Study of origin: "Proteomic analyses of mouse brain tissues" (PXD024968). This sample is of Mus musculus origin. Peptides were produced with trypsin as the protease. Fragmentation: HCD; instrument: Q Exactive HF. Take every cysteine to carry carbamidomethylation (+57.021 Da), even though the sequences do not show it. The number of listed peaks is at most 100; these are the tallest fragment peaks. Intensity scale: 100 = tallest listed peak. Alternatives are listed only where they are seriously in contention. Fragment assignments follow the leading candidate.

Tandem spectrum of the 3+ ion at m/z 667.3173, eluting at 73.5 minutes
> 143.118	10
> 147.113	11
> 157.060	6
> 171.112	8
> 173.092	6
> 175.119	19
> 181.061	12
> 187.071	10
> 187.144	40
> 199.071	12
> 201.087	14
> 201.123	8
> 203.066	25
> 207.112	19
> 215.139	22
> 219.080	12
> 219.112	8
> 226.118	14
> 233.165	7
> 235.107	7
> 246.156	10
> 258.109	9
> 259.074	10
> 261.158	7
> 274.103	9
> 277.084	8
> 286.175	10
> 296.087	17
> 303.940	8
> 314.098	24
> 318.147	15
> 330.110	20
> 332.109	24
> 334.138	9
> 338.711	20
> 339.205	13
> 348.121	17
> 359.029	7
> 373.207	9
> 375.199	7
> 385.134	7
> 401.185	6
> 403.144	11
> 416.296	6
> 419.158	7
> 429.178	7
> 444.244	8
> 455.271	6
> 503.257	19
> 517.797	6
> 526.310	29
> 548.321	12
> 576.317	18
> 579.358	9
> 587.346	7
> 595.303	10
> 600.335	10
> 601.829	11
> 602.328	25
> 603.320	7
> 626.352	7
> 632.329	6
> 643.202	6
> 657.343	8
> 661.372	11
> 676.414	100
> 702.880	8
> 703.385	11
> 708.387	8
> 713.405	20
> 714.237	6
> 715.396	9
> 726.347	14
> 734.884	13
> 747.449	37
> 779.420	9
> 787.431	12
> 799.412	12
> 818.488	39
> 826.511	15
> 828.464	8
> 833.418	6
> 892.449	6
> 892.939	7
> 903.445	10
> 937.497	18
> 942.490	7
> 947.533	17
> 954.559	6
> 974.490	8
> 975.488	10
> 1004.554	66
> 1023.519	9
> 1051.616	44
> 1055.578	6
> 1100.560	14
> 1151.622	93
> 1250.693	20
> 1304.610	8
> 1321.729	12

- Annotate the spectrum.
  147.113  y1+
416.296  y3+
579.358  y4+
676.414  y5+
338.711  y5++
747.449  y6+
818.488  y7+
947.533  y8+
1004.554  y9+
1151.622  y10+
576.317  y10++
1250.693  y11+
1321.729  y12+
661.372  y12++
734.884  y13++
799.412  y14++
332.109  b3+
403.144  b4+
199.071  b2-H2O+
314.098  b3-H2O+
385.134  b4-H2O+
258.109  int GEA
274.103  int SDA
318.147  int M(ox)AV
330.110  int AEM(ox)-H2O
334.138  int FGE
348.121  int AEM(ox)
419.158  int AEM(ox)A

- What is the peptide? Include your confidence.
  (ac)-SSDAEM(ox)AVFGEAAPYLRK, 99%
Likely also present: GLIPQLIGVAPEK (2+), giving b2+ 171.112, y3+ 373.207, y4+ 444.244, y6+ 600.335, y9+ 954.559, y10+ 1051.616